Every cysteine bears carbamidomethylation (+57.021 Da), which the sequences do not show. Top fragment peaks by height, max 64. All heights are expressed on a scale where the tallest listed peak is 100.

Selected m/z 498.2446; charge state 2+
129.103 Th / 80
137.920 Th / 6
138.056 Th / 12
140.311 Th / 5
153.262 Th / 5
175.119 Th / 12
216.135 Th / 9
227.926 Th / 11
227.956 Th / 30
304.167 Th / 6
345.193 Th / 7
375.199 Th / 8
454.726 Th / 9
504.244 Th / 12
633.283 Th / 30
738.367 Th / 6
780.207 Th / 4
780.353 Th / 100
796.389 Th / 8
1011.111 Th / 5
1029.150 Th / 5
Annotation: 175.119 (y1+), 216.135 (b2+), 304.167 (y2+), 345.193 (b3-H2O+), 375.199 (y3+), 454.726 (y7++), 504.244 (y4+), 633.283 (y5+), 780.353 (y6+)
Peptide: SKFEEAER - 0.99
Chemical formula: C42H66N12O16 | Precursor mass error: +2.7 ppm | Bonds covered: 7 of 7 | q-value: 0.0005 | Neutral mass: 994.475 Da

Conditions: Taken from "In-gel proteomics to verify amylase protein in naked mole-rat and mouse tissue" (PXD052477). Species listed for the study: Mus musculus and Heterocephalus glaber. Recorded for this sample: extract: in-gel tryptic digest. Digest: trypsin. Which instrument and fragmentation? Orbitrap Exploris 480 and HCD.